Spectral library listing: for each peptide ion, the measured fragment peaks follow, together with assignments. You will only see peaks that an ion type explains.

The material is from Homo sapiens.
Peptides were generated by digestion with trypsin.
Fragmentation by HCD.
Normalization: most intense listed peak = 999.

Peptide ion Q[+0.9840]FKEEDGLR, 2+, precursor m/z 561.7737
120.0808 74 imm. F
158.0920 31 y1-NH3
175.1189 144 y1
249.1228 217 a2
259.1074 27 b2-H2O
276.1703 46 int. FK
345.2238 430 y3
387.2013 29 b3-H2O
405.2104 27 b3
415.2057 99 y7-NH3(2+)
423.7185 354 y7(2+)
460.2504 181 y4
488.2493 38 y8-H2O(2+)
497.2527 164 y8(2+)
516.2444 127 b4-H2O
534.2593 37 b4
552.7692 999 precursor-H2O(2+)
571.2830 39 y5-H2O
589.2928 410 y5
700.3234 103 y6-H2O
701.3147 43 y6-NH3
718.3349 816 y6
760.3121 70 b6-H2O
846.4309 303 y7
Probability correct: 0.99

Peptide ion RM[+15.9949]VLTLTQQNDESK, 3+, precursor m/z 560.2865
147.1125 185 y1
173.0922 157 y3-H2O(2+)
234.1438 499 y2
403.2117 132 b3
415.6883 187 y7-H2O(2+)
516.2960 444 b4
553.3443 318 b5-CH4SO
592.2549 665 y5
599.3295 658 b5-H2O
617.3425 999 b5
702.3061 147 y6-H2O
702.4297 131 a6
703.2911 442 y6-NH3
730.4268 944 b6
813.4671 145 b7-H2O
831.3430 591 y7-NH3
848.3716 604 y7
949.4122 579 y8
Probability correct: 0.99

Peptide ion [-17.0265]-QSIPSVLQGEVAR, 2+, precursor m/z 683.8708
157.0970 122 int. PS-CO
167.0814 179 int. PS-H2O
175.1191 78 y1
185.0920 203 int. PS
242.1485 12 int. LQ
246.1568 67 y2
284.1603 216 a3
294.1451 17 b3-H2O
312.1565 15 b3
345.2247 89 y3
381.2119 33 a4
397.2433 83 int. IPSV
409.2068 88 b4
468.2452 11 a5
474.2665 36 y4
478.2298 197 b5-H2O
496.2396 42 b5
519.2925 31 y10-H2O(2+)
519.7849 74 y10-NH3(2+)
525.3011 76 int. PSVLQ
528.2955 834 y10(2+)
531.2881 463 y5
577.2994 139 b6-H2O
584.8383 15 y11(2+)
595.3107 16 b6
641.3354 46 y6-H2O
642.3221 85 y6-NH3
659.3469 564 y6
708.3936 12 b7
755.4001 15 y7-NH3
772.4303 999 y7
854.4788 10 y8-NH3
871.4993 263 y8
958.5315 318 y9
1037.5732 13 y10-H2O
1055.5833 297 y10
Probability correct: 0.99

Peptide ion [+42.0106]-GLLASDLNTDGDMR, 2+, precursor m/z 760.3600
175.1191 262 y1
195.1128 50 b2-H2O
199.1803 285 int. LL-CO
200.1388 36 int. LN-CO
213.1228 39 b2
227.1749 242 int. LL
228.1344 37 int. LN
306.1592 999 y2
308.1939 82 b3-H2O
478.2075 324 y4
581.2947 44 b6-H2O
694.2849 54 y6
710.8452 48 y13(2+)
751.3535 209 precursor-H2O(2+)
808.3157 189 y7
921.4111 351 y8
1036.4347 149 y9
1123.4668 314 y10
1194.5081 397 y11
1214.5624 186 b12
1307.5956 163 y12
1420.6580 274 y13
Probability correct: 0.99